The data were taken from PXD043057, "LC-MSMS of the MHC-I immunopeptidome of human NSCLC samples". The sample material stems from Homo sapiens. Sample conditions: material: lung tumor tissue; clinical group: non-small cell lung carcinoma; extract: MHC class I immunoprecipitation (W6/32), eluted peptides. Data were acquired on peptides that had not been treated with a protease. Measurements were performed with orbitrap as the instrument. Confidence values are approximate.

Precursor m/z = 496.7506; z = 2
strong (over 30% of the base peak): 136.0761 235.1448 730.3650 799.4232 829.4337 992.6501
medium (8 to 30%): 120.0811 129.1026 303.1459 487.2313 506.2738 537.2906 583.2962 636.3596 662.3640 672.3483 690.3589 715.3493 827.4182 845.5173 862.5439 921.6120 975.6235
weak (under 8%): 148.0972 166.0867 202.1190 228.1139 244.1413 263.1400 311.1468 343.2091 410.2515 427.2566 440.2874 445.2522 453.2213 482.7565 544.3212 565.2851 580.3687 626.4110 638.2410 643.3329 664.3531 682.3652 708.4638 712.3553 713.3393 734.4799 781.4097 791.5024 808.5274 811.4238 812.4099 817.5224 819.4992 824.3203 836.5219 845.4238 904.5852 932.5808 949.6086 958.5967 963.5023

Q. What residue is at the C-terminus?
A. F (phenylalanine).

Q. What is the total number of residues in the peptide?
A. The peptide is 8 residues long.

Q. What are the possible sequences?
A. YVSRPSHF
ID confidence: 99%

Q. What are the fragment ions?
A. 120.0811 imm F, 136.0761 imm Y, 166.0867 y1, 235.1448 a2, 244.1413 int. SR, 263.1400 b2, 303.1459 y2, 343.2091 int. VSR, 487.2313 y4, 506.2738 b4, 643.3329 y5, 662.3640 a6, 672.3483 b6-H2O, 690.3589 b6, 712.3553 y6-H2O, 713.3393 y6-NH3, 730.3650 y6, 799.4232 a7, 811.4238 y7-H2O, 812.4099 y7-NH3, 827.4182 b7, 829.4337 y7

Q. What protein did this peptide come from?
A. Signal transducer and activator of transcription 2 (STAT2, P52630), residues 833 to 840.

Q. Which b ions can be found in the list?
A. b2, b4, b6 and b7.

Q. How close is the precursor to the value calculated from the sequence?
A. Expected m/z 496.7511; deviation -0.9 ppm.

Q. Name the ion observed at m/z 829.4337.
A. m/z 829.4337 is due to y7, that is, the last 7 residues (VSRPSHF), charge 1+.